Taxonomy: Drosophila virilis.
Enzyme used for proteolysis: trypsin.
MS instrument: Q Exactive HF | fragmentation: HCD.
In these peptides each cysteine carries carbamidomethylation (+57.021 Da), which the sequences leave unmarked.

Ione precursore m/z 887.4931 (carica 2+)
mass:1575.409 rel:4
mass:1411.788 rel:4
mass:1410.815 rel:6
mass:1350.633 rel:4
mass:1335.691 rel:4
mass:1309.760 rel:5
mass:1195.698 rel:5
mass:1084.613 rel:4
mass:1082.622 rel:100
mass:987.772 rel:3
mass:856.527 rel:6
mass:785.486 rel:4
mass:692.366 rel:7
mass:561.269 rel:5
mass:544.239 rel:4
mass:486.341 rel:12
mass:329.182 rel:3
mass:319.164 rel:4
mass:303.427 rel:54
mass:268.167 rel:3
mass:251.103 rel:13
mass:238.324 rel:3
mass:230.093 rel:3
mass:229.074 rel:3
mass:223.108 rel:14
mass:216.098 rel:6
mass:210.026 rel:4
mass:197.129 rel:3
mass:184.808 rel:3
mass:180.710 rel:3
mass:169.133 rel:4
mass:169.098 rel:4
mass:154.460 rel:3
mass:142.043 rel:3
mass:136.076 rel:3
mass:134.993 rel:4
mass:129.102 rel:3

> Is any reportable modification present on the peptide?
No modification to report.

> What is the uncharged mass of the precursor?
Result 1772.972 Da; calc: (m/z − 1.00728) × 2.

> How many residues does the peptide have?
Residue count: 16.

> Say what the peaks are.
* 486.341 = y4
* 785.486 = y7
* 856.527 = y8
* 1082.622 = y10
* 1195.698 = y11
* 1309.760 = y12
* 1410.815 = y13
* 251.103 = b2
* 692.366 = b6
* 561.269 = b5-H2O
* 223.108 = a2
* 216.098 = internal TN
* 329.182 = internal ITN
* 136.076 = Imm-Y

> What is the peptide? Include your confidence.
SYITNLPEALADIVVR (prob. 99%)

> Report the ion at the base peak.
m/z 1082.622 is assigned as y10, that is, the last 10 residues (PEALADIVVR), charge 1+.

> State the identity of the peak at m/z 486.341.
Assignment for m/z 486.341: y4, i.e. the last 4 residues (IVVR), charge 1+.

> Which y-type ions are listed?
y4, y7, y8, y10, y11, y12 and y13.

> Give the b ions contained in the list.
b2 and b6.